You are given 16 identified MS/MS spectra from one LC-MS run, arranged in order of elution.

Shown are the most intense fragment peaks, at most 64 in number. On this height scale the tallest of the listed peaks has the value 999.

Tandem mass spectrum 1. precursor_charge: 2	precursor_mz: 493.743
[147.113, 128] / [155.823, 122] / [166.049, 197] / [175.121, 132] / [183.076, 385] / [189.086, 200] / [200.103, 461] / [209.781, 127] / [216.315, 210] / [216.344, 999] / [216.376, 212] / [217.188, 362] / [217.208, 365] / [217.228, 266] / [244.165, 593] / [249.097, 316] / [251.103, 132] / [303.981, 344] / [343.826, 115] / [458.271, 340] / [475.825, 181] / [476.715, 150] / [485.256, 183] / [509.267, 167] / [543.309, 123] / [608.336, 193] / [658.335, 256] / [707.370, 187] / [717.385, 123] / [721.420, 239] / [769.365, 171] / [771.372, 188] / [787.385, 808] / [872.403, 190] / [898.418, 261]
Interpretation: AQEDGELPK (0.99)
Marked peaks:
* 147.113 = y1
* 183.076 = b2-NH3
* 200.103 = b2
* 244.165 = y2
* 543.309 = y5
* 658.335 = y6
* 769.365 = y7-H2O
* 787.385 = y7
* 898.418 = y8-NH3

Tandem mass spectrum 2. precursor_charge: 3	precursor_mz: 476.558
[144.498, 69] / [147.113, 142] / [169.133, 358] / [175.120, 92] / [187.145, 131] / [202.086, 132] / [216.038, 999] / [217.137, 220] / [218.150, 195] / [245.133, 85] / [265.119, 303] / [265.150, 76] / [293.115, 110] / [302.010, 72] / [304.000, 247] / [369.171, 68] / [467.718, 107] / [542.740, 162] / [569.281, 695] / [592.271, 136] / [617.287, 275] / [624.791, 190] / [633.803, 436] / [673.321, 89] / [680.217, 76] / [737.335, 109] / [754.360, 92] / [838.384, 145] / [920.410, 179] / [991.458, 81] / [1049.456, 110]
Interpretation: LMVNSEHPESER (0.90)
Marked peaks:
* 175.120 = y1
* 217.137 = a2
* 245.133 = b2
* 369.171 = y6-NH3²⁺
* 542.740 = y9²⁺
* 592.271 = y10²⁺
* 617.287 = y5
* 737.335 = y6-NH3
* 754.360 = y6

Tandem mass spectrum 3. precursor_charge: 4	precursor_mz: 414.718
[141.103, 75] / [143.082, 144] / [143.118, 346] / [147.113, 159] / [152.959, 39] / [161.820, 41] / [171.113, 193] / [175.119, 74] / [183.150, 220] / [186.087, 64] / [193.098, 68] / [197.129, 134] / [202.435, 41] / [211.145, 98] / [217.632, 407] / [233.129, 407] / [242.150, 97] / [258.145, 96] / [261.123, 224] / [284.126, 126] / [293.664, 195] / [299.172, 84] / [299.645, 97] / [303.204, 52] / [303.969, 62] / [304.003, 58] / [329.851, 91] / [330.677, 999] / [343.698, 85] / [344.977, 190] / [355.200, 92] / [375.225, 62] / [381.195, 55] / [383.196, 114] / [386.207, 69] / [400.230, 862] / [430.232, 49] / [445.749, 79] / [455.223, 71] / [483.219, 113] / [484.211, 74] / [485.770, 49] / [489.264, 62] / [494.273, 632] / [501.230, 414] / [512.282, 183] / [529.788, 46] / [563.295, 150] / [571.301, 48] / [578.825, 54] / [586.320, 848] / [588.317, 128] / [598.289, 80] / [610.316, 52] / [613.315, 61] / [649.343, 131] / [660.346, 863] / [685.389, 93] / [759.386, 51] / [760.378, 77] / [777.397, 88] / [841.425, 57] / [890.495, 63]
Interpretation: LGQSDPAPLQHHVEK (0.99)
Marked peaks:
* 143.118 = a2
* 147.113 = y1
* 171.113 = b2
* 258.145 = y2-H2O
* 284.126 = internal-DPA
* 299.172 = b3
* 329.851 = y8³⁺
* 375.225 = y3
* 386.207 = b4
* 445.749 = y7²⁺
* 483.219 = b5-H2O
* 484.211 = b5-NH3
* 494.273 = y8²⁺
* 501.230 = b5
* 512.282 = y4
* 529.788 = y9²⁺
* 598.289 = b6
* 649.343 = y5
* 759.386 = y6-H2O
* 760.378 = y6-NH3
* 777.397 = y6
* 890.495 = y7
Probably mixed in: AAVPDAVGK (2+, m/z 414.23): b2 143.082, b3 242.150, y3 303.204, y5 489.264, y6 586.320, y7 685.389

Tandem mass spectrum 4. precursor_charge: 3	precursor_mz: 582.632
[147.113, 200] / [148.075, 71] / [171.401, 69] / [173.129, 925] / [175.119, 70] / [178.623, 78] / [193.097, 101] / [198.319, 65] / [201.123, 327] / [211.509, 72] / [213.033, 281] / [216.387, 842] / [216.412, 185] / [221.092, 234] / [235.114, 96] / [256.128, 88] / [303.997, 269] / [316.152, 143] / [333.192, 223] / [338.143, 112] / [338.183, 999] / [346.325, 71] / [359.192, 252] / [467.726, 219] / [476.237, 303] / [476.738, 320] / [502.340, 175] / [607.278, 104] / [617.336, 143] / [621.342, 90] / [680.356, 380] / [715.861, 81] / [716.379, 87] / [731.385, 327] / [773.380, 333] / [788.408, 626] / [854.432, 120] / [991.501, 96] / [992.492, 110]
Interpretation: TVDAPASIHSASLHPDK (0.90)
Marked peaks:
* 147.113 = y1
* 173.129 = a2
* 201.123 = b2
* 256.128 = internal-PAS
* 316.152 = b3
* 338.183 = internal-SIH
* 359.192 = y3
* 680.356 = y13²⁺
* 715.861 = y14²⁺
* 773.380 = y15²⁺
* 854.432 = y8
* 991.501 = y9

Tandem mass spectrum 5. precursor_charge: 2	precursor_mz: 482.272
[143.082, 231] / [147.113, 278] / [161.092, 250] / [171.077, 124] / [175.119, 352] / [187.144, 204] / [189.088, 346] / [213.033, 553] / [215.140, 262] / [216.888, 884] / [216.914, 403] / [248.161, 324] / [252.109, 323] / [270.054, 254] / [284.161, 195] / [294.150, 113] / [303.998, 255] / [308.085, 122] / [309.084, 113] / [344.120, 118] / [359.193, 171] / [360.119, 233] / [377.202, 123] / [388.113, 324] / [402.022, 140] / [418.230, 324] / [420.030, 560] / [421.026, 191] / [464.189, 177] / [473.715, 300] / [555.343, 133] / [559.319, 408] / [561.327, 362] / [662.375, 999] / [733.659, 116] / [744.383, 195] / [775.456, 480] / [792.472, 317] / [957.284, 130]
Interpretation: STITALETK (0.99)
Marked peaks:
* 147.113 = y1
* 161.092 = a2
* 171.077 = b2-H2O
* 189.088 = b2
* 248.161 = y2
* 284.161 = b3-H2O
* 359.193 = y3-H2O
* 377.202 = y3
* 561.327 = y5
* 662.375 = y6
* 775.456 = y7

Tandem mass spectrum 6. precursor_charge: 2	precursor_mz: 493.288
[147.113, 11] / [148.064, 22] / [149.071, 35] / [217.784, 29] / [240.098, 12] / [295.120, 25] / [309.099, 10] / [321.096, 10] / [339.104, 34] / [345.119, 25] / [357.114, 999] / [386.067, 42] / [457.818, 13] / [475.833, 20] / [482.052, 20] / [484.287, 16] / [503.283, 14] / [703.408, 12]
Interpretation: QQLIDLQK (0.90)
Marked peaks:
* 147.113 = y1
* 240.098 = b2-NH3
* 484.287 = parent-H2O²⁺
* 503.283 = y4

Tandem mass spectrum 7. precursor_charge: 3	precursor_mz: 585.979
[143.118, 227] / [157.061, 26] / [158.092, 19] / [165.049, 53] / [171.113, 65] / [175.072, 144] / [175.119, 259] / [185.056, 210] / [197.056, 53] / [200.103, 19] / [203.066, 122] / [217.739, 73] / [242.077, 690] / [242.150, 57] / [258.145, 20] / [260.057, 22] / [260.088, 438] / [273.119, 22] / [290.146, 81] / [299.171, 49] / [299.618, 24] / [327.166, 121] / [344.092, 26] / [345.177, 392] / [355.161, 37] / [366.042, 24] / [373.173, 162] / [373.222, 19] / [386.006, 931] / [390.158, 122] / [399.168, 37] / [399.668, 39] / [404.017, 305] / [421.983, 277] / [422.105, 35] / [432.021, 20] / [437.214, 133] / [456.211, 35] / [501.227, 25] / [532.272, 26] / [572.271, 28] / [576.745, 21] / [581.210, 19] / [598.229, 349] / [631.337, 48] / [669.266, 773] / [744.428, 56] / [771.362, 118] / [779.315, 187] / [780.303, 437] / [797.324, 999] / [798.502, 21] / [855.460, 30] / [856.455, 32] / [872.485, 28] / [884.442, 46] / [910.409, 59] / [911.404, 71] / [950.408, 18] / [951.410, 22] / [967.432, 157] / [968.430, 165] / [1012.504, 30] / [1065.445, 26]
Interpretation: IRDAEEGIQLVQQEK (0.90)
Marked peaks:
* 258.145 = y2-H2O
* 532.272 = y4
* 631.337 = y5
* 744.428 = y6
* 771.362 = b7
* 855.460 = y7-NH3
* 856.455 = a8
* 872.485 = y7
* 884.442 = b8
* 1012.504 = b9

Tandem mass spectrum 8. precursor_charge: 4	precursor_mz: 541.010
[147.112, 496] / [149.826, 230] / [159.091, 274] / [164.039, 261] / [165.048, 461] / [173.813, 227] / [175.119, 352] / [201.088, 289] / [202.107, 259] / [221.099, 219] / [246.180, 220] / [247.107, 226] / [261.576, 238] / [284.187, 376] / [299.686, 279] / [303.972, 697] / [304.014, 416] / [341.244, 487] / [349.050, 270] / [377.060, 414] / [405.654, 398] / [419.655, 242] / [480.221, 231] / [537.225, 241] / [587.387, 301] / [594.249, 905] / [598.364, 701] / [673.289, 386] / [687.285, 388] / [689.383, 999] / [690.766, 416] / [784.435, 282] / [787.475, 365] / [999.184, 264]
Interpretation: RM[Oxidation]EQEHM[Oxidation]VNWVEQSVVK (0.90)
Marked peaks:
* 147.112 = y1
* 159.091 = immonium W
* 246.180 = y2
* 537.225 = b8²⁺
* 594.249 = b9²⁺
* 687.285 = b10²⁺
* 689.383 = y6

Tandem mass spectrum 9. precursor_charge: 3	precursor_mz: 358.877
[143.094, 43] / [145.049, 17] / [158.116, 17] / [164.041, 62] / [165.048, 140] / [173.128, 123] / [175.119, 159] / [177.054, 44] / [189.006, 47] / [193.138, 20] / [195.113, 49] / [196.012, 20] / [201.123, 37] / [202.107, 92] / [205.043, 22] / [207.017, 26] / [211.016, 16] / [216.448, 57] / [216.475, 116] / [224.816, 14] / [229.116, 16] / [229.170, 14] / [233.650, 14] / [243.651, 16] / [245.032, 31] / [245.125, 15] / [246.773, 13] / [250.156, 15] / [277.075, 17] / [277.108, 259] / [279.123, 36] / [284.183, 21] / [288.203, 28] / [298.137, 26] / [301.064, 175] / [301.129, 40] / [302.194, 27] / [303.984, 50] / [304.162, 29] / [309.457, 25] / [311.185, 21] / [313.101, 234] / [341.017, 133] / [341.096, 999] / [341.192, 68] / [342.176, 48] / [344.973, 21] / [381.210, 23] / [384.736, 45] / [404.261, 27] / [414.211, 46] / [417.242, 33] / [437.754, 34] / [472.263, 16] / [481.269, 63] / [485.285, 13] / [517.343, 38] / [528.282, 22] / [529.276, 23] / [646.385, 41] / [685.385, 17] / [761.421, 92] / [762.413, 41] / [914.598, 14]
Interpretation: LSLDELTRK (0.90)
Marked peaks:
* 173.128 = a2
* 201.123 = b2
* 381.210 = y6²⁺
* 404.261 = y3
* 437.754 = y7²⁺
* 472.263 = y8-H2O²⁺
* 481.269 = y8²⁺
* 517.343 = y4
* 646.385 = y5
* 761.421 = y6

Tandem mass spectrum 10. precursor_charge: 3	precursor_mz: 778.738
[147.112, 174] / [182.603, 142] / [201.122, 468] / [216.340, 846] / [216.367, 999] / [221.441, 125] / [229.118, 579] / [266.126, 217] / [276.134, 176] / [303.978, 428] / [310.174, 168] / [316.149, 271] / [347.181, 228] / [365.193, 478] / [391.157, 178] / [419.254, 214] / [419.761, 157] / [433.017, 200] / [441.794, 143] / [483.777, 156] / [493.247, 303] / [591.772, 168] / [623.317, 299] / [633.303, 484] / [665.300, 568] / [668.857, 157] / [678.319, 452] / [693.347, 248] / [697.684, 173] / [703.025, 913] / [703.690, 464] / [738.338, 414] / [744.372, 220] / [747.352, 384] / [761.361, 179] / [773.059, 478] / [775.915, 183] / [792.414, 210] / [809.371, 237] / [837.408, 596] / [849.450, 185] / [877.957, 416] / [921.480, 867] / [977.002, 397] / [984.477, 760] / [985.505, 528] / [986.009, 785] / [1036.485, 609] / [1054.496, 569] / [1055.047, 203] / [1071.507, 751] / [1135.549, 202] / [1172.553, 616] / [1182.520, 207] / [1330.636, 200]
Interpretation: NLHQSGFTLSGPEEAPIRPAGR (0.90)
Marked peaks:
* 347.181 = b3-H2O
* 365.193 = b3
* 419.254 = y8²⁺
* 483.777 = y9²⁺
* 493.247 = b4
* 668.857 = y13²⁺
* 703.025 = y20³⁺
* 773.059 = parent-NH3³⁺
* 775.915 = y15²⁺
* 849.450 = y16²⁺
* 877.957 = y17²⁺
* 921.480 = y18²⁺
* 977.002 = y19-NH3²⁺
* 985.505 = y19²⁺
* 986.009 = y19²⁺+i

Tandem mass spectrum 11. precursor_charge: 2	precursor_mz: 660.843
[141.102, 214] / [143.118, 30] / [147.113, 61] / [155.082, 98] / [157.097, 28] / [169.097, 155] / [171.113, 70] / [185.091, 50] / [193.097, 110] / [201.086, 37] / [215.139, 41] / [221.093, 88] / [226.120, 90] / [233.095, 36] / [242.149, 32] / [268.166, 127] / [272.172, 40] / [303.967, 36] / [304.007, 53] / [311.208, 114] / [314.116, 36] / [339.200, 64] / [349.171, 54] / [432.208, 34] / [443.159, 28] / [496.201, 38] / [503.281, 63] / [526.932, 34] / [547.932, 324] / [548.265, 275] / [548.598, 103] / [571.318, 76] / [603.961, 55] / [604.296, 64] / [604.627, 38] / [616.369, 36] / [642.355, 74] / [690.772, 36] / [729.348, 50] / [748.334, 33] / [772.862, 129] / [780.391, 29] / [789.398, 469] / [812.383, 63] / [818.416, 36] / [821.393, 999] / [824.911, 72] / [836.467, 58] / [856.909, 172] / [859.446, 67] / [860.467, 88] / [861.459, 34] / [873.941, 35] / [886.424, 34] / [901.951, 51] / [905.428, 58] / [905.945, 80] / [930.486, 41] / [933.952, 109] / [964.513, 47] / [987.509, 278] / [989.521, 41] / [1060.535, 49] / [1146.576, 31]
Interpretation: GYIGADQLGDALK (0.90)
Marked peaks:
* 147.113 = y1
* 193.097 = a2
* 221.093 = b2
* 503.281 = y5
* 616.369 = y6
* 818.416 = b8
* 859.446 = y8
* 930.486 = y9
* 987.509 = y10
Probably mixed in: EMAEAFAGEIPR (2+, m/z 660.82): y2 272.172, y5 571.318, y6 642.355, y8 860.467, y10 1060.535

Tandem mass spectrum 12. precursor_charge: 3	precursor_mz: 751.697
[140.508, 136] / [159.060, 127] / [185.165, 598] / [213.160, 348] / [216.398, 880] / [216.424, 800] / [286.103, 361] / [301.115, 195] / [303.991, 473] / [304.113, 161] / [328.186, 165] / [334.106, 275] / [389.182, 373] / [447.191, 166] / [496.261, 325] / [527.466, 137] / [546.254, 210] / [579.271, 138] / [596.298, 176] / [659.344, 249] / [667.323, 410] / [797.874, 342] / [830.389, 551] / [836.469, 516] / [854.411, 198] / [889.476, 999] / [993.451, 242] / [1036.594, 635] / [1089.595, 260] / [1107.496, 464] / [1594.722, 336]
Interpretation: VLDAM[Oxidation]LPYQVNYYGNPHSR (0.99)
Marked peaks:
* 185.165 = a2
* 213.160 = b2
* 328.186 = b3
* 334.106 = internal-DAM[Oxidation]
* 389.182 = internal-PYQ
* 447.191 = internal-LDAM[Oxidation]
* 496.261 = y4
* 546.254 = b5
* 659.344 = b6
* 667.323 = y6
* 797.874 = y13²⁺
* 830.389 = y7
* 854.411 = y14²⁺
* 993.451 = y8
* 1107.496 = y9
* 1594.722 = y13

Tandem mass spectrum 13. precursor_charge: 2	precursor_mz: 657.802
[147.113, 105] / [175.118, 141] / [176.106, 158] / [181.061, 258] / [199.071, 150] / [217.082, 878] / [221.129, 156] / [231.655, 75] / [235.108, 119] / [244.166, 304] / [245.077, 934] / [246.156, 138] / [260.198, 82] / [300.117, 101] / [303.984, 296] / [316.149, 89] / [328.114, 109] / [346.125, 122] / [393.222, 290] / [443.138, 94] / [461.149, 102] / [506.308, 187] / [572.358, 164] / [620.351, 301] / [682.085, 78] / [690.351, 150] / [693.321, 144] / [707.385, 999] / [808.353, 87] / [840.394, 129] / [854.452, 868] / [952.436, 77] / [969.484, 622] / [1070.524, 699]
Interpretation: DETDFSNLFAR (0.99)
Marked peaks:
* 175.118 = y1
* 217.082 = a2
* 235.108 = internal-FS
* 245.077 = b2
* 246.156 = y2
* 328.114 = b3-H2O
* 346.125 = b3
* 393.222 = y3
* 443.138 = b4-H2O
* 461.149 = b4
* 506.308 = y4
* 620.351 = y5
* 690.351 = y6-NH3
* 707.385 = y6
* 854.452 = y7
* 969.484 = y8
* 1070.524 = y9

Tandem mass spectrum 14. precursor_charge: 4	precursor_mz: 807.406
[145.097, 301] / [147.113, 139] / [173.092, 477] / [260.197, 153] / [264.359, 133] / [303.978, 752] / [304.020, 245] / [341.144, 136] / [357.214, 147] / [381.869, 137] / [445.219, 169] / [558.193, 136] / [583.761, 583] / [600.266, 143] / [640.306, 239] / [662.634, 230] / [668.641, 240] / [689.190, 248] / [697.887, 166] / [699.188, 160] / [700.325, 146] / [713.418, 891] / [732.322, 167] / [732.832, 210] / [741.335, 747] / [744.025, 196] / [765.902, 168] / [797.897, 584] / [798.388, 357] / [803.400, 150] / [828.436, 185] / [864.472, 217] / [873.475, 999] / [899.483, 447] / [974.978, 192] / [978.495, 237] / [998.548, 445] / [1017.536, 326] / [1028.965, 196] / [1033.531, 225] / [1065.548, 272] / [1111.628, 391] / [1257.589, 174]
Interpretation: TAVIDHHNYDISDPGEHTLIVADPENLLK (0.90)
Marked peaks:
* 145.097 = a2
* 147.113 = y1
* 173.092 = b2
* 260.197 = y2
* 341.144 = internal-PEN
* 357.214 = y6²⁺
* 583.761 = b10²⁺
* 640.306 = b11²⁺
* 713.418 = y6
* 732.322 = b13-H2O²⁺
* 732.832 = b13-NH3²⁺
* 741.335 = b13²⁺
* 828.436 = y7
* 864.472 = y16-H2O²⁺
* 873.475 = y16²⁺
* 899.483 = y8
* 998.548 = y9
* 1111.628 = y10
* 1257.589 = b23²⁺

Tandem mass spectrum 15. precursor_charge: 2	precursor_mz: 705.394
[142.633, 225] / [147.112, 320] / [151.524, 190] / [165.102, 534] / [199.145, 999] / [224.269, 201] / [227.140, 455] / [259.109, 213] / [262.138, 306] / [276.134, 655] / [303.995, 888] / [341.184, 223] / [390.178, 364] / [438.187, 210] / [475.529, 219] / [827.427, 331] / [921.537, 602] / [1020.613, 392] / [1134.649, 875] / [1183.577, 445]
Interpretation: FQNVNSVTLFIK (0.90)
Marked peaks:
* 147.112 = y1
* 259.109 = b2-NH3
* 276.134 = b2
* 390.178 = b3
* 921.537 = y8
* 1020.613 = y9
* 1134.649 = y10

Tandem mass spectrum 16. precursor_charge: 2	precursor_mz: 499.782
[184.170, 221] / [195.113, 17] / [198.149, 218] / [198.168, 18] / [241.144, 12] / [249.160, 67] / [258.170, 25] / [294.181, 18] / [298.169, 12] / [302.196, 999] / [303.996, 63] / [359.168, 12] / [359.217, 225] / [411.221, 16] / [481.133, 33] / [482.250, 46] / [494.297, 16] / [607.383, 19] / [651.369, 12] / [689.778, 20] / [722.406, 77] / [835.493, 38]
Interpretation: YLDLSLFK (0.90)
Marked peaks:
* 249.160 = a2
* 294.181 = y2
* 494.297 = y4
* 607.383 = y5
* 722.406 = y6
* 835.493 = y7

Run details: The sample is from Danio rerio. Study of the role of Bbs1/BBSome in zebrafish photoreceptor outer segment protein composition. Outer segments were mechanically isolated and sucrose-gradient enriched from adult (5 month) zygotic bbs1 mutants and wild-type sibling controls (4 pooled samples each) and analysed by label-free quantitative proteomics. Experimental condition: material: photoreceptor outer segments (retina); genotype: bbs1 knockout; time: adult, 5 months; extract: sucrose gradient enriched outer segments. Proteins were proteolysed with trypsin. Spectra were acquired by HCD fragmentation; the instrument was Q Exactive HF.